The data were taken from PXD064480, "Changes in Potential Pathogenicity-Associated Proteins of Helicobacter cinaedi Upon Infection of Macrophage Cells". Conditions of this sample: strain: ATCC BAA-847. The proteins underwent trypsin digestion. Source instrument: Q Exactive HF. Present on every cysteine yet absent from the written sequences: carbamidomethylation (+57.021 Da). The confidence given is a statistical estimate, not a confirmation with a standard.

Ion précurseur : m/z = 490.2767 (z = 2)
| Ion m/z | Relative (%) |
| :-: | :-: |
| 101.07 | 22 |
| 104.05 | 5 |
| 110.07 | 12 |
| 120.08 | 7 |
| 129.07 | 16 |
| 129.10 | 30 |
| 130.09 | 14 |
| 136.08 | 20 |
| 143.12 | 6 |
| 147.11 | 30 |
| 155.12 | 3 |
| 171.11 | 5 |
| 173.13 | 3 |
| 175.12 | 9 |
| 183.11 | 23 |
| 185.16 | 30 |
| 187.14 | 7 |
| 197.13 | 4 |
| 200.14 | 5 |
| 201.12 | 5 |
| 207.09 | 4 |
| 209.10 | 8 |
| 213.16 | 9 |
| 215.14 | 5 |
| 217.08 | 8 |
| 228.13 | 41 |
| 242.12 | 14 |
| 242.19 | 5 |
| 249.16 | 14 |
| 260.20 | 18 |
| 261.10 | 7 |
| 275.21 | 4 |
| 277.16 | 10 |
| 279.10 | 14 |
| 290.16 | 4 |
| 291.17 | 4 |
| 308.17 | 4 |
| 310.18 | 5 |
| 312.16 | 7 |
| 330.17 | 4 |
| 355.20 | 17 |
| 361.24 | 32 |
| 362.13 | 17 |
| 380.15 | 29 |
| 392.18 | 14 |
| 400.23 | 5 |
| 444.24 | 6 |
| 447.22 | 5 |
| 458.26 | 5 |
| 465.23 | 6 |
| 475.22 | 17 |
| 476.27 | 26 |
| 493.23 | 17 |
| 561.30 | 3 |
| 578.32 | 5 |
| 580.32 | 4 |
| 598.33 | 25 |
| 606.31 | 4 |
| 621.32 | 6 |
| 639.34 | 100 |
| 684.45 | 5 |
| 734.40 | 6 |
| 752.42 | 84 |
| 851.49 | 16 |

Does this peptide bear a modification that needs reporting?
No modification to report.

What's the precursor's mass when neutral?
Subtract 1.00728 from the m/z and multiply the result by 2: 978.539 Da.

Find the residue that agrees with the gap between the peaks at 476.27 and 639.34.
Difference 163.07, in line with tyrosine (Y) (residue mass 163.06).

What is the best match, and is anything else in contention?
#1 GAVLYDTLK: near certain

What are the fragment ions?
147.11  y1
260.20  y2
361.24  y3
476.27  y4
639.34  y5
752.42  y6
851.49  y7
129.07  b2
228.13  b3
129.10  y1-H2O
130.09  y1-NH3
242.19  y2-H2O
458.26  y4-H2O
621.32  y5-H2O
734.40  y6-H2O
101.07  a2
200.14  a3
143.12  internal-AV-CO
171.11  internal-AV
185.16  internal-VL-CO
187.14  internal-TL-CO
197.13  internal-TL-H2O
213.16  internal-VL
215.14  internal-TL
217.08  internal-DT
249.16  internal-LY-CO
277.16  internal-LY
279.10  internal-YD
312.16  internal-DTL-H2O
330.17  internal-DTL
362.13  internal-YDT-H2O
380.15  internal-YDT
392.18  internal-LYD
493.23  internal-LYDT
136.08  imm Y

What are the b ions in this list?
b2 and b3.

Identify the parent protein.
histidine kinase (HCBAA847_1129, A0AAI8QG76), residues 86 to 94.

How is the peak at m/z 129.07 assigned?
Assignment for m/z 129.07: b2, i.e. the first 2 residues (GA), charge 1+.